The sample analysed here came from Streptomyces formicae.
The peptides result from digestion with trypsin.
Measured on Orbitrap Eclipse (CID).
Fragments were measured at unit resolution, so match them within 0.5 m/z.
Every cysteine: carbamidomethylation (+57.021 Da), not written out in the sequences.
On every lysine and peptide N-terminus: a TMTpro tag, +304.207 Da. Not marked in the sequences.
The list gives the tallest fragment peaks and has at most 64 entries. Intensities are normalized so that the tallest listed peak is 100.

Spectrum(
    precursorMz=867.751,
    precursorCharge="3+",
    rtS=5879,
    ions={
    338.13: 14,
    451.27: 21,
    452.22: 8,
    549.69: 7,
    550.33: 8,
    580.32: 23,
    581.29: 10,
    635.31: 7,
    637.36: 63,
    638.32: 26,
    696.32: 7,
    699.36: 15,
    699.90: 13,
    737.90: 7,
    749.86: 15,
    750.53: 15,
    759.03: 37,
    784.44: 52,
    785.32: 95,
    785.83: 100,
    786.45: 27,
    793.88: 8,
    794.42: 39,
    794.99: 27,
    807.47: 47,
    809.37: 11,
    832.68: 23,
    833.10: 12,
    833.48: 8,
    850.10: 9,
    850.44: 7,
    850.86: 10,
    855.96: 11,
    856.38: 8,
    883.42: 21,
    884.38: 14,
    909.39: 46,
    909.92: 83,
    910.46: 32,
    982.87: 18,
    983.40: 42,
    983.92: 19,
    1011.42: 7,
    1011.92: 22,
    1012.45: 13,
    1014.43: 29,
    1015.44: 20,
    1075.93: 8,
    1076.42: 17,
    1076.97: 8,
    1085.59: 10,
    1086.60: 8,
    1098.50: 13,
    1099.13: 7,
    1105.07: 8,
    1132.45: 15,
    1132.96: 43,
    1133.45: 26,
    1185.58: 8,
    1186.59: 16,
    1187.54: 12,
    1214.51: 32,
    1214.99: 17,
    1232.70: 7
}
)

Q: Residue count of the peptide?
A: The peptide is 20 residues long.

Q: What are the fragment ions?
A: y2 = 338.13 | y3 = 451.27 | y4 = 580.32 | y5 = 637.36 | y6 = 784.44 | y7 = 883.42 | y8 = 1014.43 | y9 = 1085.59 | y10 = 1186.59 | b3 = 696.32 | b7 = 1098.50 | b8 = 1185.58 | b11(2+) = 759.03 | b12(2+) = 794.42 | b14(2+) = 909.39 | b15(2+) = 983.40 | b16(2+) = 1011.42 | b17(2+) = 1075.93 | b18(2+) = 1132.96 | b19(2+) = 1214.51 | b10-18(2+) = 699.36 | b11-18(2+) = 749.86 | b12-18(2+) = 785.32 | b13-18(2+) = 850.86 | y3 isotope = 452.22 | y4 isotope = 581.29 | y5 isotope = 638.32 | y7 isotope = 884.38 | y8 isotope = 1015.44 | y9 isotope = 1086.60 | y10 isotope = 1187.54

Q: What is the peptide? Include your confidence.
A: YDLSEDASTETAMVFGELYR
Assignment confidence: high, 99%
Also possible: none found

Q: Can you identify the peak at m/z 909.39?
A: Ion b14(2+) is the peak at m/z 909.39: the first 14 residues (YDLSEDASTETAMV), charge 2+.